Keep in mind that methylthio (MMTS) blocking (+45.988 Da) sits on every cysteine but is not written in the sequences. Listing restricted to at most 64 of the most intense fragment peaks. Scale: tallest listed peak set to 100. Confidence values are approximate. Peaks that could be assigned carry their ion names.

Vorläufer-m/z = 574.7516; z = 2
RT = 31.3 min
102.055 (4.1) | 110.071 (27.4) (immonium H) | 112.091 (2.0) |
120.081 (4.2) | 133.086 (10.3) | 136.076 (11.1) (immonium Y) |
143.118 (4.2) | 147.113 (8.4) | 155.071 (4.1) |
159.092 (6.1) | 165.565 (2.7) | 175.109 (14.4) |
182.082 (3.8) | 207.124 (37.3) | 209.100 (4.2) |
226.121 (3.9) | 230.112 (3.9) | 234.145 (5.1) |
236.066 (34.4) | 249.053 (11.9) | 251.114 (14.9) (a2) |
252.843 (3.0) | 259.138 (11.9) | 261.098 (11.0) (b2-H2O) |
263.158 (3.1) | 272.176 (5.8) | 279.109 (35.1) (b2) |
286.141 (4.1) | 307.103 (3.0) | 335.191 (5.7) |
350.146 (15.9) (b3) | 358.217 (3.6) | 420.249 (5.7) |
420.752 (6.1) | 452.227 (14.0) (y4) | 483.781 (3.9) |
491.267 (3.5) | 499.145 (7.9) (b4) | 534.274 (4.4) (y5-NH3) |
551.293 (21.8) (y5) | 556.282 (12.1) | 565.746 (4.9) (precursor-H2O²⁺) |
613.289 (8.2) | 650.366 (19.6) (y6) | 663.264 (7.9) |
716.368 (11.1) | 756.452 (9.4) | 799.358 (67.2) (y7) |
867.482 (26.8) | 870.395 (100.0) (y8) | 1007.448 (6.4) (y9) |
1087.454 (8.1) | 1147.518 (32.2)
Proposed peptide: [+26.0157]-DHACVVGGYR
Match probability: 0.85
Modifications: an acetaldehyde adduct on the N-terminus; Precursor error: -1.4 ppm; Matched intensity: 52%; Precursor neutral mass: 1147.489 Da; Residues whose order the peaks leave open: G7-R10

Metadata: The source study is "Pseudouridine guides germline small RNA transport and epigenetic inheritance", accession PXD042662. The sample material stems from Arabidopsis thaliana. Sample details: extract: anti-GFP immunoprecipitation. Digestion of the proteins employed trypsin. The mass spectrometer was Orbitrap Exploris 480.